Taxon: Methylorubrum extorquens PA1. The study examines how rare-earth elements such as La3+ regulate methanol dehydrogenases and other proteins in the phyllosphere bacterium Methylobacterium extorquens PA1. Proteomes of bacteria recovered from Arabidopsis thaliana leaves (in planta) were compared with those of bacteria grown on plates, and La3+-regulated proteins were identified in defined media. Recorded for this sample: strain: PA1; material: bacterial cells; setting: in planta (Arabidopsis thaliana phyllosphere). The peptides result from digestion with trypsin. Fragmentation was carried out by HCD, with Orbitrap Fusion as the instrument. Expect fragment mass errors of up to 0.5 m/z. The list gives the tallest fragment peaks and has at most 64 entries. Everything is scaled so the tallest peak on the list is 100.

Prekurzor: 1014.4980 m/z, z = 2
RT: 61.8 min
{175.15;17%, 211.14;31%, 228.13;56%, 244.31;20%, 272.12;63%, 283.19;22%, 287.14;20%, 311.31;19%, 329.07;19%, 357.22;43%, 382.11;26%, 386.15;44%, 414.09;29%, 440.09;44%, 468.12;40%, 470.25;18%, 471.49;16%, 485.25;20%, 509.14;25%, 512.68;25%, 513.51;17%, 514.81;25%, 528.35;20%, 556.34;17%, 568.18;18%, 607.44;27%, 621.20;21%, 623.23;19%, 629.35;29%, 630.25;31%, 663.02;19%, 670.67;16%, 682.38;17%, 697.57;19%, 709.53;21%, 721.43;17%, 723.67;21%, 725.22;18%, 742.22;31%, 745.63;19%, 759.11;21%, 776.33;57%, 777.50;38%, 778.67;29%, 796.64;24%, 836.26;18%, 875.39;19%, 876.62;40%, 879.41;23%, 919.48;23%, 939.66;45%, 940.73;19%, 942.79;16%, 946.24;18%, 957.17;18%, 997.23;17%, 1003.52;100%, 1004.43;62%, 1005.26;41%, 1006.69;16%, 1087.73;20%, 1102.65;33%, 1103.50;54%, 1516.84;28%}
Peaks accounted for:
175.15: y1 +R
272.12: y2 +P
386.15: y3 +N
629.35: y6 +GGE
776.33: y7 +M(+15.99)
875.39: y8 +V
946.24: y9 +A
1003.52: y10 +G
1102.65: y11 +V
228.13: b2 +VQ
357.22: b3 +E
485.25: b5 +AG
556.34: b6 +A
742.22: b8 +AD
211.14: b2-NH3
468.12: b5-NH3
725.22: b8-NH3
329.07: a3
528.35: a6
1004.43: y10 13C
Interpretation: VQEAGAADAIVGAVM(+15.99)GGENPR (99%)
Mods: oxidation on M15 | Formula: C83H138N26O31S | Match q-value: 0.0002 | Measured neutral mass: 2026.981 Da | Order taken from the database: V1-Q2, A4-G5, A7-D8, A9-I10, G16-E18